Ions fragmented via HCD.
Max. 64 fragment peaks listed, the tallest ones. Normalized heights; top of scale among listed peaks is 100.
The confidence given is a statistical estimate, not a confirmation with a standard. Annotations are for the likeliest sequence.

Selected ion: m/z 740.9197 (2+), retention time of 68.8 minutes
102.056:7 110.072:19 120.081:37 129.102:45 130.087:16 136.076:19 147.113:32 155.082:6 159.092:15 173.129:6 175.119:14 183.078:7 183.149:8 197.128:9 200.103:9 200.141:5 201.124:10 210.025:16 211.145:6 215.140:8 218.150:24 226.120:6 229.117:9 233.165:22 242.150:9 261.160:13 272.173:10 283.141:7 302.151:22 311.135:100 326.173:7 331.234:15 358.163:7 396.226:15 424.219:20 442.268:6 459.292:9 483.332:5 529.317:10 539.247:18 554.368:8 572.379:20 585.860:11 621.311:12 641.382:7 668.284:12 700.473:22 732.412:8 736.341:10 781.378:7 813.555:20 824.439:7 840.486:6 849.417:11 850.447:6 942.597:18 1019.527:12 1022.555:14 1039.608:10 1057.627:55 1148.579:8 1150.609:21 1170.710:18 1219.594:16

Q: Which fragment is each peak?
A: 147.113 (y1), 218.150 (y2), 331.234 (y3), 459.292 (y4), 572.379 (y5), 700.473 (y6), 813.555 (y7), 942.597 (y8), 1057.627 (y9), 529.317 (y9++), 1170.710 (y10), 585.860 (y10++), 183.078 (b2), 311.135 (b3), 424.219 (b4), 539.247 (b5), 668.284 (b6), 781.378 (b7), 1022.555 (b9), 1150.609 (b10), 129.102 (y1-H2O), 130.087 (y1-NH3), 200.141 (y2-H2O), 201.124 (y2-NH3), 442.268 (y4-NH3), 1039.608 (y9-H2O), 155.082 (a2), 283.141 (a3), 396.226 (a4), 732.412 (precursor-NH3++), 200.103 (int AQ), 229.117 (int ID), 242.150 (int QI), 358.163 (int IDE), 483.332 (int LKLQ), 102.056 (immonium E)

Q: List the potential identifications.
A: (pyro)-QAQIDELKLQLAK
Confidence: confident, 99%

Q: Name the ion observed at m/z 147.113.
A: What appears at m/z 147.113 is y1, namely the last residue (K), charge 1+.

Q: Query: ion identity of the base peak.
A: The m/z 311.135 peak is b3, meaning the first 3 residues (QAQ), charge 1+.